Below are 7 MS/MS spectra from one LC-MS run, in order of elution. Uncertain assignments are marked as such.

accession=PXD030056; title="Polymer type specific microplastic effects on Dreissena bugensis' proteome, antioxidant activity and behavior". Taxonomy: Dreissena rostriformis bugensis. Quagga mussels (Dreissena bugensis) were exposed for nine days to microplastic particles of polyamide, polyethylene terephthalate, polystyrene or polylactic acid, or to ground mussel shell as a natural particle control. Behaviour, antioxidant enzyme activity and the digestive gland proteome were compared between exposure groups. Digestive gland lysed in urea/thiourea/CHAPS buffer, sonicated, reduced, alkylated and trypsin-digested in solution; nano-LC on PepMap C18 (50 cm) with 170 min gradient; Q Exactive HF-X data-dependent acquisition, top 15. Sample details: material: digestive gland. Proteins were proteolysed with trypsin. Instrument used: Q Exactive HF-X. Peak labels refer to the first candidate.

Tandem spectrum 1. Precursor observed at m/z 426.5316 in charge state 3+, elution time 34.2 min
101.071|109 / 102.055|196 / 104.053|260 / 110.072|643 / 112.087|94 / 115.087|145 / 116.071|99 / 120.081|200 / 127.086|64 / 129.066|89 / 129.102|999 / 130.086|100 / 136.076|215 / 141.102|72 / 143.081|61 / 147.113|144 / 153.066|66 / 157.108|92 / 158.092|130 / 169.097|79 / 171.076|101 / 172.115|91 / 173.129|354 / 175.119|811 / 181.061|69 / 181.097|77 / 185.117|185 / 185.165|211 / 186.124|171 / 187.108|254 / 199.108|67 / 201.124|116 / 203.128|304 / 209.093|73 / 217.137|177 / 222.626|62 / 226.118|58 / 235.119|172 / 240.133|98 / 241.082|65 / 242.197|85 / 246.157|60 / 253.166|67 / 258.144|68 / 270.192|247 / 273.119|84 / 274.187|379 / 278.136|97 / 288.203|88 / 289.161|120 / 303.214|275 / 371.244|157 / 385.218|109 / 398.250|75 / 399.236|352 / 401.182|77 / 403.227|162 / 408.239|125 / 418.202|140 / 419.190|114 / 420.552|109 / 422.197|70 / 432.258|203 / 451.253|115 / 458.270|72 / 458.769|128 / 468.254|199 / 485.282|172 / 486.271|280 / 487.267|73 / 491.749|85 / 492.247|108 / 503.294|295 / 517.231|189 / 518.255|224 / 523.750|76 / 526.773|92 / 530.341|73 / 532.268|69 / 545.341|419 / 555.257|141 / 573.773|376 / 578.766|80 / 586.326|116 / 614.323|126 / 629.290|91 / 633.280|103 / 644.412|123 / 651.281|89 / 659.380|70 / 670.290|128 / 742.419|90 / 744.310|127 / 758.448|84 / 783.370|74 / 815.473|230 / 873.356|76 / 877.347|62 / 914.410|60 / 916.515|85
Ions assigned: 102.055 E immonium; 104.053 M immonium; 112.087 R-NH3 immonium; 157.108 y1-H2O+; 158.092 y1-NH3+; 175.119 y1+; 201.124 b3++; 217.137 a2+; 274.187 y2+; 385.218 y3-H2O+; 403.227 y3+; 517.231 y8++; 518.255 y4+; 573.773 y9++; 633.280 y5+; 744.310 y6-H2O+; 877.347 y7+
Hits:
1. MIRDEDDEVR, 99%
PTMs: none
Elemental formula: C50H84N16O21S
Error: +0.9 ppm
Backbone bonds with an ion: 8 of 9
Precursor neutral mass: 1276.573 Da
Likely also present: DVKPHNVMIDHENR, 4+, precursor 426.71. Ions: 289.161 y2+; 418.202 y3+; 670.290 y5+; 783.370 y6+; 914.410 y7+

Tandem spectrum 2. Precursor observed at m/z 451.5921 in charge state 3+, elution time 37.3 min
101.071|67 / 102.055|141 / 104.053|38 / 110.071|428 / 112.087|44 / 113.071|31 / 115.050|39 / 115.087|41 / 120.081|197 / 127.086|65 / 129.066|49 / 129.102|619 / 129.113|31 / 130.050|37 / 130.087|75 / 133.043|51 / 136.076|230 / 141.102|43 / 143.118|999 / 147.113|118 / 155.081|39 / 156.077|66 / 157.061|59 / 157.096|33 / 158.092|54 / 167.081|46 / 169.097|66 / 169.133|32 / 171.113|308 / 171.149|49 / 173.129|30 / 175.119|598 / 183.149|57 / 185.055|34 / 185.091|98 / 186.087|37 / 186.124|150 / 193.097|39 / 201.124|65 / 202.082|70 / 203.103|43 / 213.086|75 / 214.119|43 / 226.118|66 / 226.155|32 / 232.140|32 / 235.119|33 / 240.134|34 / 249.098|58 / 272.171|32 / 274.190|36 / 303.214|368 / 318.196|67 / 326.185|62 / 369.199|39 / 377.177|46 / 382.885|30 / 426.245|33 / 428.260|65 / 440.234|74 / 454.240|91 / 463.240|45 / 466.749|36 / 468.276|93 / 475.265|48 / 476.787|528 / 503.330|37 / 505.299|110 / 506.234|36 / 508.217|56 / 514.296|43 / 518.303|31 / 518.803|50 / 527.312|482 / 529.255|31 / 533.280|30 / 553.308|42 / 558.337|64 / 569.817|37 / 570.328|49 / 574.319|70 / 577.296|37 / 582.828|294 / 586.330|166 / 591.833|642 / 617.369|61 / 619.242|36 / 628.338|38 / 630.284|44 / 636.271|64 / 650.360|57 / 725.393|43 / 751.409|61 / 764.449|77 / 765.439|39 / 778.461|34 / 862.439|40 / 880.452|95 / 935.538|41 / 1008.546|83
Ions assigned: 102.055 E immonium; 112.087 R-NH3 immonium; 127.086 int. PG-CO; 129.113 R immonium; 143.118 a2+; 155.081 int. PG; 158.092 y1-NH3+; 171.113 b2+; 175.119 y1+; 303.214 y2+; 428.260 y7++; 468.276 y8-NH3++; 476.787 y8++; 518.303 y9-H2O++; 518.803 y9-NH3++; 527.312 y9++; 582.828 y10-H2O++; 586.330 y5+; 591.833 y10++; 650.360 int. PIRPGE; 935.538 y8-NH3+
Hits:
1. GLETPIRPGEKR, 95%
PTMs: none
Elemental formula: C58H101N19O18
Error: -2.0 ppm
Backbone bonds with an ion: 7 of 11
Precursor neutral mass: 1351.754 Da

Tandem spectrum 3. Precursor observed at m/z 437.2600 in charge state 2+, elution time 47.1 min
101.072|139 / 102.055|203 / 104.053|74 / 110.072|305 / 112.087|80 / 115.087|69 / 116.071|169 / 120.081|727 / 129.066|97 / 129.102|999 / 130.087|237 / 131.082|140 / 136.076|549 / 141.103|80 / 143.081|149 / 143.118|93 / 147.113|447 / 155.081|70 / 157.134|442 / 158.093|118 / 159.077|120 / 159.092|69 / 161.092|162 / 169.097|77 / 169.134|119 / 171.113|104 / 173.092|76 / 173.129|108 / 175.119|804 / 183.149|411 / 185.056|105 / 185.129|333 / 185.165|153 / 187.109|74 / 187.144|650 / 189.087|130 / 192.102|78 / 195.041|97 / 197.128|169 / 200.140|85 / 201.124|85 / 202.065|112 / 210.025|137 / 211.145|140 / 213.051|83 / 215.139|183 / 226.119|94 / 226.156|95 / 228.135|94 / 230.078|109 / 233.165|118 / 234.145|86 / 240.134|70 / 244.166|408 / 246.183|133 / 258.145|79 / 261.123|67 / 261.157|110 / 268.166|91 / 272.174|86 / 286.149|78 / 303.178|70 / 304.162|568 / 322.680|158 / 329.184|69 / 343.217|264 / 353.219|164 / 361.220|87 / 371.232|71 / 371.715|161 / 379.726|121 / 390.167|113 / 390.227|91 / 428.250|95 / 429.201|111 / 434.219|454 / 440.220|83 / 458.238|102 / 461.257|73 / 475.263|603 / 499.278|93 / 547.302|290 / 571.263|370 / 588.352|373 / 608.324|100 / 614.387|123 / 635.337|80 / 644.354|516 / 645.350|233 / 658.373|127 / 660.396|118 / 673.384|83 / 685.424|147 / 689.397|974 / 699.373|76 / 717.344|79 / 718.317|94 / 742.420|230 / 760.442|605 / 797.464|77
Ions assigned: 101.072 Q immonium; 112.087 R-NH3 immonium; 157.134 a2+; 158.093 y1-NH3+; 175.119 y1+; 185.129 b2+; 268.166 b3-H2O+; 286.149 y2-NH3+; 303.178 y2+; 371.715 y7-H2O++; 458.238 y4-NH3+; 475.263 y4+; 588.352 y5+; 689.397 y6+; 742.420 y7-H2O+; 760.442 y7+
Hits:
1. LATLATQR, 95%
PTMs: none
Elemental formula: C37H68N12O12
Error: -2.9 ppm
Backbone bonds with an ion: 6 of 7
Precursor neutral mass: 872.505 Da

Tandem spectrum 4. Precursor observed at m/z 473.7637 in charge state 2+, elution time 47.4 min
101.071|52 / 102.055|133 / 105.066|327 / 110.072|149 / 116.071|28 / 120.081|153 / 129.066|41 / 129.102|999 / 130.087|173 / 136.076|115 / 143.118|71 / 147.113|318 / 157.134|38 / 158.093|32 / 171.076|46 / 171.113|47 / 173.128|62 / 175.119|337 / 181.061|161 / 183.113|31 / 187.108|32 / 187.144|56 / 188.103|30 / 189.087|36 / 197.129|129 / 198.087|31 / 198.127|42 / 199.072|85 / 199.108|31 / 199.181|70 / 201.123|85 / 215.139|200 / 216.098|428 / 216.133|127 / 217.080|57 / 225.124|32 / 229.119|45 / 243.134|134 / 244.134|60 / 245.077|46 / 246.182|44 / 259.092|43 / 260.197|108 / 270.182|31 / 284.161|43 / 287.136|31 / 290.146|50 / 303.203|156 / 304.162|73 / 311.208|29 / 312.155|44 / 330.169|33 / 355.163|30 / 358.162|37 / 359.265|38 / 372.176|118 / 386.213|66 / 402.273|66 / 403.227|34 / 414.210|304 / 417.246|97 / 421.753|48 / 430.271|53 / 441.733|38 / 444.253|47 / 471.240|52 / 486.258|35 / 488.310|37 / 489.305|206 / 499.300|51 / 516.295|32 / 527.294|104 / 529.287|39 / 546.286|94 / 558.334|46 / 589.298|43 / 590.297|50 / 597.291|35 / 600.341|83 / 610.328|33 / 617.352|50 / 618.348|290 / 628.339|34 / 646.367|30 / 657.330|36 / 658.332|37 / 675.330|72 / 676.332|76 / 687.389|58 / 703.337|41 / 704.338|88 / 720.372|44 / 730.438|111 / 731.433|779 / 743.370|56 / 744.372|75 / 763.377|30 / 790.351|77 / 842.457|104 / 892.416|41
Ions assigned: 101.071 Q immonium; 102.055 E immonium; 129.102 y1-H2O+; 130.087 y1-NH3+; 147.113 y1+; 188.103 a2+; 198.087 b2-H2O+; 199.072 b2-NH3+; 216.098 b2+; 246.182 y2+; 303.203 y3+; 312.155 b3-NH3+; 330.169 int. LES; 402.273 y4+; 489.305 y5+; 600.341 y6-H2O+; 618.348 y6+; 731.433 y7+; 842.457 y8-NH3+
Hits:
1. SQLESVGVK, 99%
PTMs: none
Elemental formula: C40H71N11O15
Error: -0.3 ppm
Backbone bonds with an ion: 7 of 8
Precursor neutral mass: 945.513 Da
Likely also present: RAGELTDEEIER, 3+, precursor 473.23. Ions: 175.119 y1+; 304.162 y2+; 414.210 b4+; 417.246 y3+; 527.294 b5+; 546.286 y4+; 628.339 b6+; 675.330 y5+; 743.370 b7+

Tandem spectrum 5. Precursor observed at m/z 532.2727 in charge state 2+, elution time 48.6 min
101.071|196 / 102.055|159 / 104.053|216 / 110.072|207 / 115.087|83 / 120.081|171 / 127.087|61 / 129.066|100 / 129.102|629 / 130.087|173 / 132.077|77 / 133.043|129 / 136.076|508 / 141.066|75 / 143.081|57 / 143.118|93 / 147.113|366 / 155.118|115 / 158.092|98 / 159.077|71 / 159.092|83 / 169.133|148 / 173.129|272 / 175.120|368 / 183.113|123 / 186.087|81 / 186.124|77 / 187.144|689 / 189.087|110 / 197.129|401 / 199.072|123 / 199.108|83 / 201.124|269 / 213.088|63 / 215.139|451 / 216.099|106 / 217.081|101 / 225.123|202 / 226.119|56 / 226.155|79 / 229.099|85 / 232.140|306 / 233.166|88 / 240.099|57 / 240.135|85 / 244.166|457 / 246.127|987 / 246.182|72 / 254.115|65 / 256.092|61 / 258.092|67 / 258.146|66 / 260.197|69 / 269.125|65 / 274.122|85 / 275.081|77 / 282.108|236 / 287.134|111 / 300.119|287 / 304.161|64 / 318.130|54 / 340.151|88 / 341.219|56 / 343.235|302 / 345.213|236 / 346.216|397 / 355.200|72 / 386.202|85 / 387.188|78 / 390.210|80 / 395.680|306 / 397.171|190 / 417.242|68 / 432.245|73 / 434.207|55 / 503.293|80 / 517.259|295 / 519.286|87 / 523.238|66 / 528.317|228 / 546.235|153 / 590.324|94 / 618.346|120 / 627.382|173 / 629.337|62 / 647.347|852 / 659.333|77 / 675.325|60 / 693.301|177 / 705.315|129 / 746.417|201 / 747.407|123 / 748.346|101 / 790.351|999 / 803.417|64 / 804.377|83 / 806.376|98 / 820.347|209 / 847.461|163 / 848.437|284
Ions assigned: 101.071 Q immonium; 158.092 y1-NH3+; 175.120 y1+; 189.087 a2+; 199.072 b2-H2O+; 217.081 b2+; 300.119 b3-H2O+; 318.130 b3+; 390.210 y3+; 503.293 y4+; 590.324 y5+; 629.337 y6-H2O+; 647.347 y6+; 746.417 y7+; 847.461 y8+
Hits:
1. DTTVGSLSQR, 90%
PTMs: none
Elemental formula: C42H74N14O18
Error: +0.3 ppm
Backbone bonds with an ion: 7 of 9
Precursor neutral mass: 1062.531 Da

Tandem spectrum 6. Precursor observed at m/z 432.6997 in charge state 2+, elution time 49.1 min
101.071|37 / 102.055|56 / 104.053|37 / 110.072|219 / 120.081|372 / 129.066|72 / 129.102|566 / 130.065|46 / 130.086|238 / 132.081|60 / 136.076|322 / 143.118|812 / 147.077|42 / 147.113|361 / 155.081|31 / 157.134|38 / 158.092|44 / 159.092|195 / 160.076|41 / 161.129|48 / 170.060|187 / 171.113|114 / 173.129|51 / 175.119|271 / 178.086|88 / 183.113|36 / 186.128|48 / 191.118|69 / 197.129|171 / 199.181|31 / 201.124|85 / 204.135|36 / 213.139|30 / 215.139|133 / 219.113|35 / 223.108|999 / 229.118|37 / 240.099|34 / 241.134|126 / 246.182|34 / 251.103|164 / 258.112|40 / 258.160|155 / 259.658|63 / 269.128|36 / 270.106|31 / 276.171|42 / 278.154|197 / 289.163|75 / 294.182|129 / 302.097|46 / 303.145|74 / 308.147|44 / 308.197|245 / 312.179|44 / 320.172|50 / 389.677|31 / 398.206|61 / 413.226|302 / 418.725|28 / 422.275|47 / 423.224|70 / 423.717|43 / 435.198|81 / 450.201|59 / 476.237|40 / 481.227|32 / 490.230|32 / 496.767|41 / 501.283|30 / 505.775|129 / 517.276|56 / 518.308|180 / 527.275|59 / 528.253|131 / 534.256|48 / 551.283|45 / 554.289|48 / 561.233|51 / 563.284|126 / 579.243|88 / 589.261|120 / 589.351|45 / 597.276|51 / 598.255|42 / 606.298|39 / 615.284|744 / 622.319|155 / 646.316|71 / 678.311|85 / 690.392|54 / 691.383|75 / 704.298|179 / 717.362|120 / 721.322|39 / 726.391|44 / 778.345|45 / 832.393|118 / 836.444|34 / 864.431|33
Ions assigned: 102.055 E immonium; 104.053 M immonium; 129.102 y1-H2O+; 130.086 y1-NH3+; 147.113 y1+; 159.092 W immonium; 258.160 a2+; 278.154 y2+; 450.201 y4+; 561.233 y5-H2O+; 579.243 y5+; 678.311 y6+
Hits:
1. WVEGDMK, 90%
PTMs: none
Elemental formula: C38H57N9O12S
Error: +0.1 ppm
Backbone bonds with an ion: 5 of 6
Precursor neutral mass: 863.385 Da

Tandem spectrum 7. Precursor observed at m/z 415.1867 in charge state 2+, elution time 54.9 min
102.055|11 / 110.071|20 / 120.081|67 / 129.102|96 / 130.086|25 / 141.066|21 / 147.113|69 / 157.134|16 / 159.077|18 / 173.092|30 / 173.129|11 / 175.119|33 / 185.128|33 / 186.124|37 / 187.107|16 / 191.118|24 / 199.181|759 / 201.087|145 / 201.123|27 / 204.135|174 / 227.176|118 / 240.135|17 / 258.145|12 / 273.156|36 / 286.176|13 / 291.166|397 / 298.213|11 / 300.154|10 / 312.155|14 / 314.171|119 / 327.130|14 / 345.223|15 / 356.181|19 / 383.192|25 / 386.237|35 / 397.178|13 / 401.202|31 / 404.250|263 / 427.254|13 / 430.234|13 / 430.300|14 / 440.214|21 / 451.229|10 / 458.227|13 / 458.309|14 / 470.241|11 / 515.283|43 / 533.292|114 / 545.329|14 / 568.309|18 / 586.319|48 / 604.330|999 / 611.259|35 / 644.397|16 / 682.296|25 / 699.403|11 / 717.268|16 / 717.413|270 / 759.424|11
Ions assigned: -
Hits: none found
Precursor neutral mass: 828.359 Da